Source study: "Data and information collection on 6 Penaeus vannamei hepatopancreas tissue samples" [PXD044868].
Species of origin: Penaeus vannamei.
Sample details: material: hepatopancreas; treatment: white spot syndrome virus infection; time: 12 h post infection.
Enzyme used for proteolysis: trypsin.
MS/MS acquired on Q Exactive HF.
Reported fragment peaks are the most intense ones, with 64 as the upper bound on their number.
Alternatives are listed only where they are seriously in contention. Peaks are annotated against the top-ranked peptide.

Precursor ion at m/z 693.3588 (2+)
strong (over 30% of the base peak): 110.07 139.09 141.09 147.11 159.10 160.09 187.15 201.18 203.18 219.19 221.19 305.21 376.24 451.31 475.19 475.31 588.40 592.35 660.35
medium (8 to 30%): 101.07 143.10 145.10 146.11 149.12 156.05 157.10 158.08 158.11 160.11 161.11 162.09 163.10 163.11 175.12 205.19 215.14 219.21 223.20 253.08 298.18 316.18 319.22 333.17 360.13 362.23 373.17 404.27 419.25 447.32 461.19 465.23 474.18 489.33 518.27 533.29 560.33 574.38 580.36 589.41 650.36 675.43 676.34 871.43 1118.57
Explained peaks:
immonium Q	101.07
a(2)+	187.15
b(2)+	215.14
b(3)-H2O+	298.18
b(3)+	316.18
y(1)+	451.31
y(2)+	580.36
y(4)+	871.43
Sequence: TITAQC[+57.0215]MEK[+304.2054] (75%); or other (25%)
Precursor neutral mass: 1384.703 Da